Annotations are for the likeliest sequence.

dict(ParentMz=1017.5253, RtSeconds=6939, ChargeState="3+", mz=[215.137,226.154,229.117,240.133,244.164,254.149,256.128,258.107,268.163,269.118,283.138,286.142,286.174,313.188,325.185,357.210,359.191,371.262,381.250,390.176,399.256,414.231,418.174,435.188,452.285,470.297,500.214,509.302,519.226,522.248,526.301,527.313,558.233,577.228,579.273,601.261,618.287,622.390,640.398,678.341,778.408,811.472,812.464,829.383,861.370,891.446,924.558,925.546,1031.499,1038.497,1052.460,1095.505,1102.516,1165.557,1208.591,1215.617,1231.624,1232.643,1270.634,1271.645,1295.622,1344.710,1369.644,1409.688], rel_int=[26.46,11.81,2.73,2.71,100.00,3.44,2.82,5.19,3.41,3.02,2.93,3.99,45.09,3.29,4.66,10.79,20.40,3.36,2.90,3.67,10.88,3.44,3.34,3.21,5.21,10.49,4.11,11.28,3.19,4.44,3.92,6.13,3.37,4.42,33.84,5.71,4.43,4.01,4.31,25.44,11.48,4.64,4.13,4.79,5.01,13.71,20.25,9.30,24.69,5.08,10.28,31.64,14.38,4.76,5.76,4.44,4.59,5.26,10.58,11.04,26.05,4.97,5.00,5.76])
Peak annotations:
244.164,y2
286.174,b3
579.273,y5
1095.505,y10
215.137,b2
1295.622,y12
678.341,y6
359.191,y3
891.446,y8
226.154,y2-H2O
509.302,b6-H2O
399.256,b4
470.297,b5
527.313,b6
1208.591,y11
1409.688,y29-H2O++
452.285,b5-H2O
258.107,int(ADA)
1038.497,y9
1344.710,y13-CH4SO
811.472,b9
1231.624,y12-CH4SO
1215.617,b13
522.248,y4
640.398,b7
622.390,b7-H2O
268.163,b3-H2O
371.262,a4
418.174,int(GM(ox)NV)
381.250,b4-H2O
Hits:
1. TLAIAGLGNIGSM(ox)VADAALSLGM(ox)NVVGYDPK - near certain
Modifications: oxidation on M13 and oxidation on M23 | Calculated mass: 3049.5464 Da | Matched intensity: 67% | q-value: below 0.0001 | Source protein: Phosphoglycerate dehydrogenase (PANT1444_LOCUS9812, A0A7S0ELT1) | Organism: Phaeocystis antarctica | Residues the ladder does not order: T1-L2, G8-N9, I10-M13, V14-L19, N24-V25, P30-K31

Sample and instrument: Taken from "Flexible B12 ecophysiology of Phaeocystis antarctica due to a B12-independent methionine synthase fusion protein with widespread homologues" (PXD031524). This one is from Phaeocystis antarctica. The study examines how the Antarctic haptophyte Phaeocystis antarctica responds to a matrix of iron and vitamin B12 conditions, testing whether it requires B12. Cultures were analysed by label-free shotgun proteomics with proteogenomics, which detected a B12-independent methionine synthase fusion protein (MetE-fusion). Proteolytic enzyme: trypsin. Measurements were performed with Q Exactive as the instrument.